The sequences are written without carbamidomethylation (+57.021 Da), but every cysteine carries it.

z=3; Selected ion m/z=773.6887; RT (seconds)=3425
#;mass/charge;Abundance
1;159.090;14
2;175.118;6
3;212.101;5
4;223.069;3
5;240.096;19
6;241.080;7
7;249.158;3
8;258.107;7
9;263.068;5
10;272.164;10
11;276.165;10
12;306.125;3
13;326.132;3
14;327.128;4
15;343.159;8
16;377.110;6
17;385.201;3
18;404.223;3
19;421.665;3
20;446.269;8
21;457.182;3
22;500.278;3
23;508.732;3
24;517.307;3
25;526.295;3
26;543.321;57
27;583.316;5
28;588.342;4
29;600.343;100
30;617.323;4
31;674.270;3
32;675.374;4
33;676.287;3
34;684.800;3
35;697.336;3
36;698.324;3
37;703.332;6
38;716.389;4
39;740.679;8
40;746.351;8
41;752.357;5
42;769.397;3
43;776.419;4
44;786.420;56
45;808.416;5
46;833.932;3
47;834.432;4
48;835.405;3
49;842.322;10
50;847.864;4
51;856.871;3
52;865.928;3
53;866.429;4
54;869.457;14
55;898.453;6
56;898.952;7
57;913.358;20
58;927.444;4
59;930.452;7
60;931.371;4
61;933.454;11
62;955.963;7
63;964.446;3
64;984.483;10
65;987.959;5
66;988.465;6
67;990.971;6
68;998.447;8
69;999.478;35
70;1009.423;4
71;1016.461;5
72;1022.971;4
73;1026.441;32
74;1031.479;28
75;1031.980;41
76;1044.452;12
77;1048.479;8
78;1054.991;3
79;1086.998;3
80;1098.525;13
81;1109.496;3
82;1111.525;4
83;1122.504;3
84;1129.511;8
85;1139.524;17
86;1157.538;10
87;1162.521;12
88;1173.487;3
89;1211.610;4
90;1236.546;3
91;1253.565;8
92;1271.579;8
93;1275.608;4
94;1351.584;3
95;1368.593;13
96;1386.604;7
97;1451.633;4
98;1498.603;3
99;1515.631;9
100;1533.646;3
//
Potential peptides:
* EQSDEDRALLNDM(ox)WGPGLTR, 99%
Modifications: oxidation on M13; Chemical formula: C96H151N29O36S; Observed mass: 2318.044 Da; Order taken from the database: E1-Q2, R7-A8, G17-L18
Annotated peaks:
175.118 → y1 +R
276.165 → y2 +T
446.269 → y4 +GL
543.321 → y5 +P
272.164 → y5++
600.343 → y6 +G
786.420 → y7 +W
933.454 → y8 +M(ox)
1048.479 → y9 +D
1162.521 → y10 +N
1275.608 → y11 +L
808.416 → y14++ +RAL
865.928 → y15++ +D
930.452 → y16++ +E
987.959 → y17++ +D
1031.479 → y18++ +S
258.107 → b2 +EQ
931.371 → b8
1044.452 → b9 +L
1157.538 → b10 +L
1271.579 → b11 +N
1386.604 → b12 +D
1533.646 → b13 +M(ox)
526.295 → y5-NH3
583.316 → y6-NH3
769.397 → y7-NH3
385.201 → y7-NH3++
869.457 → y8-CH4SO
984.483 → y9-CH4SO
1098.525 → y10-CH4SO
1211.610 → y11-CH4SO
776.419 → y14-CH4SO++
833.932 → y15-CH4SO++
898.453 → y16-CH4SO++
955.963 → y17-CH4SO++
999.478 → y18-CH4SO++
1022.971 → y18-NH3++
1086.998 → y19-NH3++
240.096 → b2-H2O
241.080 → b2-NH3
327.128 → b3-H2O
842.322 → b7-H2O
421.665 → b7-H2O++
913.358 → b8-H2O
457.182 → b8-H2O++
1026.441 → b9-H2O
1139.524 → b10-H2O
1253.565 → b11-H2O
1368.593 → b12-H2O
684.800 → b12-H2O++
1515.631 → b13-H2O
1016.461 → a9
752.357 → precursor-CH4SO+++
212.101 → int GPG
263.068 → int DM(ox)
343.159 → int LND
377.110 → int NDM(ox)
159.090 → immonium W
834.432 → y15-CH4SO++ M+1
866.429 → y15++ M+1
898.952 → y16-CH4SO++ M+1
988.465 → y17++ M+1
1031.980 → y18++ M+1

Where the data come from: The proteins had been digested by trypsin. Mass spectrometer Orbitrap Fusion Lumos, fragmentation HCD.